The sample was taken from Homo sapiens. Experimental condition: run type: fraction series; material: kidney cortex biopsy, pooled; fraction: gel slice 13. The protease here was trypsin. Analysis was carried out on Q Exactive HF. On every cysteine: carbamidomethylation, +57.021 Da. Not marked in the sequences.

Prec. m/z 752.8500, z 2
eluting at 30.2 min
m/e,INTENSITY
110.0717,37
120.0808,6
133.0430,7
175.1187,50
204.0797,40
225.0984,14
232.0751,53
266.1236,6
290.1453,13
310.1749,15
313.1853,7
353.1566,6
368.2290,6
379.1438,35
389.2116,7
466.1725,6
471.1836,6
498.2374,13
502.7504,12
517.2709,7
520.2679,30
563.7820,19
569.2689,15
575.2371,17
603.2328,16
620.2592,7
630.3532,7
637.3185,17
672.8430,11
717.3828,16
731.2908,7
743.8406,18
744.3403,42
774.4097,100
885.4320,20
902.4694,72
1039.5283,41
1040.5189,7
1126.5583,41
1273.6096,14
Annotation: 175.1187 [y1], 290.1453 [y2], 389.2116 [y3], 517.2709 [y4], 630.3532 [y5], 717.3828 [y6], 774.4097 [y7], 902.4694 [y8], 1039.5283 [y9], 520.2679 [y9(2+)], 1126.5583 [y10], 563.7820 [y10(2+)], 1273.6096 [y11], 637.3185 [y11(2+)], 672.8430 [y12(2+)], 232.0751 [b2], 379.1438 [b3], 466.1725 [b4], 603.2328 [b5], 731.2908 [b6], 885.4320 [y8-NH3], 133.0430 [a1], 204.0797 [a2], 575.2371 [a5], 743.8406 [prec-H2O(2+)], 744.3403 [prec-NH3(2+)], 225.0984 [int. SH], 266.1236 [int. HQ], 353.1566 [int. SHQ], 110.0717 [immonium H], 120.0808 [immonium F]
Top hit: CAFSHQGSIQVDR
Chance of being right: 0.99
Modified residues: only the fixed ones | Molecular formula: C62H97N21O21S | Theoretical neutral mass: 1503.6889 Da | Precursor error: -2.3 ppm | Explained intensity: 90% | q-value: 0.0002 | Taxon: Homo sapiens | Neutral mass: 1503.685 Da | Residues whose order the peaks leave open: none